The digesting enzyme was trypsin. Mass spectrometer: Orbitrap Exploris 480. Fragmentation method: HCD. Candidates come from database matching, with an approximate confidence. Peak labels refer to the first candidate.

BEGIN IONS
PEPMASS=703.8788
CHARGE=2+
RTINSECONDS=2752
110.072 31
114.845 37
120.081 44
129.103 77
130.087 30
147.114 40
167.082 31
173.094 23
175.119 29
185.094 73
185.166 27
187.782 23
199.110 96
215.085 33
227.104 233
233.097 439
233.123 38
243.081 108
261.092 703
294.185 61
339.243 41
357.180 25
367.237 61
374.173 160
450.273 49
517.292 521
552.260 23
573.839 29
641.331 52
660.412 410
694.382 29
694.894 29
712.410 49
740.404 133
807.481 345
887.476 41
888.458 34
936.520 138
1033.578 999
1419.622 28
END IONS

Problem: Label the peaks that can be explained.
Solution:
147.11,y1 +K
294.19,y2 +F
450.27,y4 +GV
660.41,y6 +PL
807.48,y7 +F
936.52,y8 +E
1033.58,y9 +P
517.29,y9²⁺
573.84,y10²⁺ +I
261.09,b2 +EM
374.17,b3 +I
129.10,y1-H2O
130.09,y1-NH3
243.08,b2-H2O
233.10,a2
199.11,int(PE-CO)
227.10,int(PE)
367.24,int(PLGV)
641.33,int(PEFPLG)
120.08,imm F

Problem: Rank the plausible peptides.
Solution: EMIPEFPLGVFK - high